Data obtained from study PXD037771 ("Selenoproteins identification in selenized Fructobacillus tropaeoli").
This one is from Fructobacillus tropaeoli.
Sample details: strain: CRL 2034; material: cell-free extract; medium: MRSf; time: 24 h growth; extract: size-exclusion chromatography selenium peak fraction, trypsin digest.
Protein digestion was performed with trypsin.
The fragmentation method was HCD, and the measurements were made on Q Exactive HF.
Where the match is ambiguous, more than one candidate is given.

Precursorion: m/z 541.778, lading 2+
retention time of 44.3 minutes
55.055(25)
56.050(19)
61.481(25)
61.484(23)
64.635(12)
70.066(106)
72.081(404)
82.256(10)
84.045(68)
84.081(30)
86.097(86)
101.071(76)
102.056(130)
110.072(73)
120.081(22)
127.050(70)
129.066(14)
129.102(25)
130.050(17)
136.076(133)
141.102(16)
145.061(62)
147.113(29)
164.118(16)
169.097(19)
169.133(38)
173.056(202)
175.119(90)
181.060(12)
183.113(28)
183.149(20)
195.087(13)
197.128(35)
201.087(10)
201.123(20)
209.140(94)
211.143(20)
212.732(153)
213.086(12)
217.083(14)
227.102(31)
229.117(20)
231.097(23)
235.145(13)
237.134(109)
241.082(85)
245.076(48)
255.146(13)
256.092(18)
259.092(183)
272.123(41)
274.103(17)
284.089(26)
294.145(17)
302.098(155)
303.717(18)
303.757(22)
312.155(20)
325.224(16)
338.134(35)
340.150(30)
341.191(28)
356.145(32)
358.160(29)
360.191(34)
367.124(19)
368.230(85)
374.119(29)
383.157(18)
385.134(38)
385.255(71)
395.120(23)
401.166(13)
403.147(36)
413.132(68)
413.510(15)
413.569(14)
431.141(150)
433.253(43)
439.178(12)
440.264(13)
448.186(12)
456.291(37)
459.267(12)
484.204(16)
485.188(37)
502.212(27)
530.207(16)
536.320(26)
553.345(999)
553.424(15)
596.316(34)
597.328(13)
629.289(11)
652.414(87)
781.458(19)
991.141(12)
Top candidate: GDEEVPAPLR
ID confidence: firm
Cleavages seen: 7 of 9
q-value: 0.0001
Protein: UvrABC system protein A (uvrA, A0ABN9YX64)
Observed mass: 1081.541 Da
Order taken from the database: G1-D2, P8-L9
Peak labels:
553.345,y5
72.081,V immonium
173.056,b2
259.092,internal EE
302.098,b3
431.141,b4
102.056,E immonium
70.066,P immonium
175.119,y1
652.414,y6
86.097,L/I immonium
368.230,y3-NH3
241.082,internal EE-H2O
385.255,y3
84.045,E-H2O immonium
413.132,b4-H2O
145.061,a2
245.076,internal DE
169.133,internal VP-CO
456.291,y4
403.147,a4
197.128,internal VP
340.150,internal EEV-H2O
374.119,internal DEE
358.160,internal EEV
502.212,a5
284.089,b3-H2O
536.320,y5-NH3
231.097,internal EE-CO
183.149,internal PL-CO
229.117,internal EV
211.143,internal PL
201.123,internal EV-CO
169.097,internal PA
781.458,y7
274.103,a3
530.207,b5
141.102,internal PA-CO
217.083,internal DE-CO
Apparently also in the isolation window: HVPVYVQDDMVGHK [z=3] - y1 147.113, b2 237.134, y3 341.191, b4 433.253, y4 440.264, b5 596.316